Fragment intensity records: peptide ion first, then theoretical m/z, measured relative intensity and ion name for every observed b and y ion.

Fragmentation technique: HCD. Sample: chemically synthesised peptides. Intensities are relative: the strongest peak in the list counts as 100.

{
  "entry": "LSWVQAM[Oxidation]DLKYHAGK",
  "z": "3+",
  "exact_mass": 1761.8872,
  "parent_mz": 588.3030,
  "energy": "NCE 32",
  "mzs": [147.113, 201.123, 204.134, 275.171, 387.203, 408.740, 412.230, 575.294, 639.319, 688.853, 703.389, 781.893, 808.898, 825.409, 931.500, 1149.572],
  "intensities": [36, 45, 14, 33, 8, 6, 16, 62, 56, 100, 22, 53, 19, 61, 20, 28],
  "label": ["y1", "b2", "y2", "y3", "b3", "y7²⁺", "y4", "y5", "y11²⁺", "y12²⁺", "y6", "y13²⁺", "b14²⁺", "y14²⁺", "y8", "y10"]
}

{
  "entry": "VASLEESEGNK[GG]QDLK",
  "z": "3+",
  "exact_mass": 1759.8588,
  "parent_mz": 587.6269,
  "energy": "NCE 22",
  "mzs": [147.113, 171.113, 258.145, 260.197, 371.229, 375.224, 458.746, 503.282, 566.783, 631.305, 695.826, 745.420, 751.342, 752.368, 795.884, 831.402, 859.463, 916.485, 1045.527, 1132.559, 1261.602],
  "intensities": [4, 27, 5, 3, 1, 3, 3, 3, 2, 6, 20, 2, 2, 14, 100, 33, 1, 5, 1, 2, 1],
  "label": ["y1", "b2", "b3", "y2", "b4", "y3", "y7²⁺", "y4", "y9²⁺", "y10²⁺", "y11²⁺", "y5", "b13²⁺", "y12²⁺", "y13²⁺", "y14²⁺", "y6", "y7", "y8", "y9", "y10"]
}

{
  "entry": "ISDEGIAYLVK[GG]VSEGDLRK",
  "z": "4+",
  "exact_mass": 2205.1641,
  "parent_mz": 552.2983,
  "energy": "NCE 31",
  "mzs": [201.123, 402.714, 415.570, 416.298, 452.248, 453.265, 502.214, 507.619, 531.298, 573.317, 615.298, 622.852, 669.357, 679.394, 686.336, 698.367, 717.389, 760.925, 796.444, 804.421, 849.399, 852.986, 881.497, 903.489, 946.018, 1145.627],
  "intensities": [13, 5, 9, 11, 7, 10, 21, 12, 8, 40, 4, 76, 10, 69, 12, 14, 6, 76, 100, 22, 11, 7, 41, 16, 24, 5],
  "label": ["b2", "y7²⁺", "y10³⁺", "y3", "y8²⁺", "y11³⁺", "b5", "y12³⁺", "y13³⁺", "y9²⁺", "b6", "y10²⁺", "y17³⁺", "y11²⁺", "b7", "y18³⁺", "y6", "y12²⁺", "y13²⁺", "y7", "b8", "y14²⁺", "y15²⁺", "y8", "y16²⁺", "y9"]
}

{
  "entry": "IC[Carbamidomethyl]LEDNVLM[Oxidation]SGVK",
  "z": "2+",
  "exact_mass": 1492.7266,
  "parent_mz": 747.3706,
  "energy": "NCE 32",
  "mzs": [147.113, 246.181, 274.122, 303.203, 387.206, 390.235, 516.249, 537.270, 631.276, 650.354, 690.828, 749.423, 844.387, 863.466, 978.492, 1107.535, 1220.619, 1380.650],
  "intensities": [10, 3, 100, 6, 16, 19, 3, 17, 2, 30, 6, 9, 3, 14, 28, 36, 39, 5],
  "label": ["y1", "y2", "b2", "y3", "b3", "y4", "b4", "y5", "b5", "y6", "y12²⁺", "y7", "b7", "y8", "y9", "y10", "y11", "y12"]
}

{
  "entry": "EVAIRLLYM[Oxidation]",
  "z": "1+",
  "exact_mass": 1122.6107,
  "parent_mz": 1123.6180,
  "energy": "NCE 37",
  "mzs": [166.053, 229.118, 300.155, 329.117, 413.239, 569.341, 682.425, 795.509, 958.572],
  "intensities": [10, 43, 100, 10, 24, 90, 29, 33, 57],
  "label": ["y1", "b2", "b3", "y2", "b4", "b5", "b6", "b7", "b8"]
}

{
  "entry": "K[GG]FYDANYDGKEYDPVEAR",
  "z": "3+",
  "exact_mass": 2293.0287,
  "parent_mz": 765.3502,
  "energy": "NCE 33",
  "mzs": [175.119, 246.156, 286.164, 375.199, 390.214, 474.267, 553.277, 553.777, 571.320, 582.288, 639.802, 668.304, 686.347, 721.333, 723.320, 739.341, 778.355, 813.873, 849.410, 853.384, 862.365, 871.387, 952.919, 960.426, 978.453, 1016.447, 1026.453, 1106.548, 1131.474, 1163.569, 1278.596, 1441.659],
  "intensities": [6, 18, 3, 4, 8, 2, 7, 2, 100, 5, 4, 3, 11, 5, 1, 3, 6, 7, 20, 4, 2, 8, 15, 3, 29, 1, 7, 3, 2, 12, 10, 4],
  "label": ["y1", "y2", "y5²⁺", "y3", "b2", "y4", "b3", "y9²⁺", "y5", "y10²⁺", "y11²⁺", "b4", "y6", "y12²⁺", "b11²⁺", "b5", "y13²⁺", "y14²⁺", "y7", "b6", "b13²⁺", "y15²⁺", "y16²⁺", "b15²⁺", "y8", "b7", "y17²⁺", "y9", "b8", "y10", "y11", "y12"]
}

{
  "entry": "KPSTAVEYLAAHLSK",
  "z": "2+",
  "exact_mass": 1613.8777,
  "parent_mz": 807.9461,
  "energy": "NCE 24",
  "mzs": [147.113, 226.155, 234.145, 313.187, 347.229, 414.235, 484.288, 485.272, 555.325, 584.340, 626.362, 634.835, 691.377, 695.372, 713.383, 734.893, 739.446, 743.899, 876.446, 902.509, 989.530, 1031.552, 1060.567, 1130.620, 1131.604, 1201.658, 1268.663, 1302.705, 1381.747, 1389.737, 1486.790],
  "intensities": [5, 21, 10, 5, 16, 6, 16, 16, 10, 18, 10, 45, 83, 4, 12, 62, 10, 100, 7, 10, 11, 76, 12, 18, 24, 7, 14, 7, 6, 24, 13],
  "label": ["y1", "b2", "y2", "b3", "y3", "b4", "y4", "b5", "y5", "b6", "y6", "b12²⁺", "b13²⁺", "y13²⁺", "b7", "b14²⁺", "y7", "y14²⁺", "b8", "y8", "b9", "y9", "b10", "y10", "b11", "y11", "b12", "y12", "b13", "y13", "y14"]
}

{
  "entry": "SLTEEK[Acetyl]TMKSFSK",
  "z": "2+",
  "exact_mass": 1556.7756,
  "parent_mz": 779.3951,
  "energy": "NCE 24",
  "mzs": [147.113, 201.123, 234.145, 302.171, 468.245, 564.292, 596.340, 628.813, 679.337, 727.381, 730.362, 735.879, 828.428, 998.534, 1127.577, 1256.619, 1324.645, 1357.667, 1411.677],
  "intensities": [7, 16, 22, 4, 28, 12, 13, 21, 100, 12, 4, 7, 23, 20, 14, 7, 7, 20, 14],
  "label": ["y1", "b2", "y2", "b3", "y4", "y9²⁺", "y5", "y10²⁺", "y11²⁺", "y6", "b6", "y12²⁺", "y7", "y8", "y9", "y10", "b11", "y11", "b12"]
}